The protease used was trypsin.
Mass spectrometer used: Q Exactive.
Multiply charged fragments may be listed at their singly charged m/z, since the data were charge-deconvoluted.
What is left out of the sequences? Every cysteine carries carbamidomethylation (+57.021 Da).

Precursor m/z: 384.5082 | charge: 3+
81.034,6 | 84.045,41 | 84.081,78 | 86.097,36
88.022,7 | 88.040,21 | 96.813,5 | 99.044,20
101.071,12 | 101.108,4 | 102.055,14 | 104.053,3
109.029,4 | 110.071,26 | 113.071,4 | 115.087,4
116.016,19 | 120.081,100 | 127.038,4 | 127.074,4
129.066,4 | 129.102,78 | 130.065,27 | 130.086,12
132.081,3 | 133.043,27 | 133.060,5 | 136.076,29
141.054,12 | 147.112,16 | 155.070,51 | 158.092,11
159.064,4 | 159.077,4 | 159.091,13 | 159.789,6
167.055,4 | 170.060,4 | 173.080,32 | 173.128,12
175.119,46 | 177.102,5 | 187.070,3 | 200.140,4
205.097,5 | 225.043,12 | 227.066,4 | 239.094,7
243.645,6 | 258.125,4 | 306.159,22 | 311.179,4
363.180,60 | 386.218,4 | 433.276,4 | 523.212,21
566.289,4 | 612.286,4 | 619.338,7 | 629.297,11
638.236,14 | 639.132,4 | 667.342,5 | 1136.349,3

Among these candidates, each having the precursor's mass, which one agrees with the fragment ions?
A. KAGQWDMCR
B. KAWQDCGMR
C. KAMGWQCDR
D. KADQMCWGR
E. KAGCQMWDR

Result: B, KAWQDCGMR.

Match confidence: near certain, 99%
Peaks accounted for: imm Q-NH3 = 84.045; imm K-NH3 = 84.081; imm D = 88.040; imm Q = 101.071; a1 = 101.108; imm M = 104.053; imm C(cam) = 133.043; y1-NH3 = 158.092; imm W = 159.091; y1 = 175.119; b2 = 200.140; y2 = 306.159; y3 = 363.180; b3 = 386.218; y4 = 523.212; b5 = 629.297; y5 = 638.236